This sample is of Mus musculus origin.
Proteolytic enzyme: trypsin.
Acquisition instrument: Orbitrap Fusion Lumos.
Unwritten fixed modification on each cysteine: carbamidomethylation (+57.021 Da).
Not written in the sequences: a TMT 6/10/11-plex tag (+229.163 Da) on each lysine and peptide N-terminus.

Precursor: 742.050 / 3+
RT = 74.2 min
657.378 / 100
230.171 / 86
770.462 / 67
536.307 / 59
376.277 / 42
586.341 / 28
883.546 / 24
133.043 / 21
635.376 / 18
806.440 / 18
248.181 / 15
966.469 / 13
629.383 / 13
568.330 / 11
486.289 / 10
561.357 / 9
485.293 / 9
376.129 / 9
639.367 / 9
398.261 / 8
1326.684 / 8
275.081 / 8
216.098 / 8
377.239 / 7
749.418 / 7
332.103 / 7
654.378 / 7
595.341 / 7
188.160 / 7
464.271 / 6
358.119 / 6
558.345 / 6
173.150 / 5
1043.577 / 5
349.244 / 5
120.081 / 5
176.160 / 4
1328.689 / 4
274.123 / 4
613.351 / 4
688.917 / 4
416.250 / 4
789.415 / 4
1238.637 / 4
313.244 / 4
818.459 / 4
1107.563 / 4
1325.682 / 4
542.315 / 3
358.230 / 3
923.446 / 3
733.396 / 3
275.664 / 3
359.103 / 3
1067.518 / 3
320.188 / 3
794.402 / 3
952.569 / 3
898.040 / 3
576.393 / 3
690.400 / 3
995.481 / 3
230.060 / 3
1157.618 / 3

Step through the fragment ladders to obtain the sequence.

Precursor m/z 742.050 at 3+ works out to 2223.128 Da neutral mass.

y ions, from the C-terminus, starting at water plus a proton (19.018):
y1 376.277: +357.259 = K(+229.16)
y2 536.307: +160.030 = C(+57.02)
y3 635.376: +99.069 = V
y4 749.418: +114.042 = N
y5 806.440: +57.022 = G
y6 966.469: +160.029 = C(+57.02)
y7 1067.518: +101.049 = T
Taking the last y ion from MH+ leaves 1156.62 = a gap, left open

The b-ion series, read from the N-terminus, with a start of 1.007 (one proton):
b2 398.261: +397.254 = a gap consistent with A + P, after taking off the terminal +229.16
b3 485.293: +87.032 = S
b4 586.341: +101.048 = T
b5 657.378: +71.037 = A
b6 770.462: +113.084 = L/I
b7 883.546: +113.084 = L/I
b8 1043.577: +160.031 = C(+57.02)
b9 1157.618: +114.041 = N

Partial sequence: [397.254]STALLCNTCGNVCK. Mass does not tell L from I, so L stands for either.

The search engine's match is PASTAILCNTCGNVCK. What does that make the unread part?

397.254: [TMT6plex]-PA, 397.253 by calculation
Total: 2223.122 Da calculated, 2223.128 Da from the precursor.

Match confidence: 99%
Ion assignments: y1 +K at 376.28, y2 +C at 536.31, y3 +V at 635.38, y4 +N at 749.42, y5 +G at 806.44, y6 +C at 966.47, y7 +T at 1067.52, b2 +PA at 398.26, b3 +S at 485.29, b4 +T at 586.34, b5 +A at 657.38, b6 +I at 770.46, b7 +L at 883.55, b8 +C at 1043.58, b9 +N at 1157.62, y5-NH3 at 789.42, b4-H2O at 568.33, b5-H2O at 639.37, a4 at 558.35, a5 at 629.38, NT internal at 216.10, LC internal at 274.12, CN internal at 275.08, CGN internal at 332.10, CNT-H2O internal at 358.12, CNT internal at 376.13, C(cam) immonium at 133.04, tag ion at 230.17